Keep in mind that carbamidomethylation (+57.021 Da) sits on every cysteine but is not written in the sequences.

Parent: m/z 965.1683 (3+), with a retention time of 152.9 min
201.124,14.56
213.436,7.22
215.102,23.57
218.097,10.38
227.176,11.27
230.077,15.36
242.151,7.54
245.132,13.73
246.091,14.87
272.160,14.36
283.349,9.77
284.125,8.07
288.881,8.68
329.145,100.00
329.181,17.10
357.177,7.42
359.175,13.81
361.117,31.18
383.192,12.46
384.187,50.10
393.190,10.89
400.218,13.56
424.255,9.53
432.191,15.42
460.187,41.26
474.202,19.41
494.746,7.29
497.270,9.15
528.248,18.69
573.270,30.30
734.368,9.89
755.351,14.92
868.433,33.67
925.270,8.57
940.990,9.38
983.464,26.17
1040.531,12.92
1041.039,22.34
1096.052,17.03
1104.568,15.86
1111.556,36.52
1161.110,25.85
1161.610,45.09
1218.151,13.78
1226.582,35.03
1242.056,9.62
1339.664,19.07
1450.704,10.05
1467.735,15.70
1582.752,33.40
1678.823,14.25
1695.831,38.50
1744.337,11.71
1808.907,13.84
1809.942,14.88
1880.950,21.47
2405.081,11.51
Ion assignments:
y3 +SMR	393.190
y6 +NTF	755.351
y7 +I	868.433
y8 +D	983.464
y9 +K	1111.556
y10 +D	1226.582
y11 +L	1339.664
y12 +Q	1467.735
y12 2+	734.368
y13 +D	1582.752
y14 +L	1695.831
y15 +L	1808.907
y18 2+ +SIA	1040.531
y19 2+ +Q	1104.568
y20 2+ +I	1161.110
b2 +VD	215.102
b3 +N	329.145
b4 +M	460.187
b5 +I	573.270
y12-NH3	1450.704
y14-NH3	1678.823
y19-NH3 2+	1096.052
a4	432.191
internal SI	201.124
internal NM-CO	218.097
internal II	227.176
internal DN	230.077
internal IQ	242.151
internal MI	245.132
internal NM	246.091
internal SIA	272.160
internal IQS	329.181
internal LDQ	357.177
internal NMI	359.175
internal DNM	361.117
internal QSIA	400.218
internal DNMI	474.202
y18 2+ 13C	1041.039
y20 2+ 13C	1161.610
Hits:
1. VDNMIIQSIALLDQLDKDINTFSMR: confident
Chemical formula: C125H209N33O41S2
Theoretical neutral mass: 2892.4725 Da
Explained intensity: 78%
Bonds covered: 17 of 24
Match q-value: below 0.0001
Measured neutral mass: 2892.483 Da
Order not fixed by the main ion series: V1-D2, S8-A10, N20-F22, S23-R25

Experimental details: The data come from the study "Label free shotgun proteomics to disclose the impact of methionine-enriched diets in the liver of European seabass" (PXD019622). The biological source of the sample is Dicentrarchus labrax. The sample: material: liver; time: 85 days of feeding. Enzyme: trypsin. Spectra from Q Exactive.